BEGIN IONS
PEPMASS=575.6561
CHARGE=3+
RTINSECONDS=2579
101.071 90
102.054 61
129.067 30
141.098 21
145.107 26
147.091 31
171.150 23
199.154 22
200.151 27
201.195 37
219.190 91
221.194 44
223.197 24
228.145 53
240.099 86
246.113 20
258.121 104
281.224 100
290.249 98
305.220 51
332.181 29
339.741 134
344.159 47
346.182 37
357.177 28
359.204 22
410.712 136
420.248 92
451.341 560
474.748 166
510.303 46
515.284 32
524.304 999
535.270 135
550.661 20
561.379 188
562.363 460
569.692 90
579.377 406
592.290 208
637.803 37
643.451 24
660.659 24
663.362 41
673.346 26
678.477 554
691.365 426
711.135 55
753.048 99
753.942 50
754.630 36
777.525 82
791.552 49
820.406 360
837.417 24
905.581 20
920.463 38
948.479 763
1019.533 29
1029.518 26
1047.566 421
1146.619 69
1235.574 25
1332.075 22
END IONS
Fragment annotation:
* 451.34 = y1+
* 579.38 = y2+
* 678.48 = y3+
* 339.74 = y3++
* 777.53 = y4+
* 905.58 = y5+
* 420.25 = b1+
* 535.27 = b2+
* 592.29 = b3+
* 691.37 = b4+
* 820.41 = b5+
* 948.48 = b6+
* 1047.57 = b7+
* 1146.62 = b8+
* 561.38 = y2-H2O+
* 562.36 = y2-NH3+
* 673.35 = b4-H2O+
* 1029.52 = b7-H2O+
* 663.36 = a4+
* 920.46 = a6+
* 1019.53 = a7+
* 357.18 = internal VEQ
* 101.07 = immonium Q
* 102.05 = immonium E
* 305.22 = cleaved tag
Assignment: [iTRAQ8plex]-DN[Deamidated]GVEQVVQK[iTRAQ8plex] - 99%
Molecular formula: C60[13C]14H125N19[15N]2O25
Mass error: -5.9 ppm
Matched intensity: 64%
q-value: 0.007
Neutral mass: 1723.946 Da
Residues the ladder does not order: none

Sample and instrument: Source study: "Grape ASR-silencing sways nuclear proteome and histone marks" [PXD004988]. The biological source of the sample is Vitis vinifera. Sample conditions: strain: 41B embryogenic cell line; material: nuclei of embryogenic suspension cells; medium: half-strength MS medium with glycerol, maltose and naphthoxyacetic acid; extract: NaCl fraction (nucleosolic proteins); itraq mix: wild type (4 channels) and VvMSA-RNAi (4 channels). Proteolytic enzyme: trypsin. Instrument = LTQ Orbitrap Velos.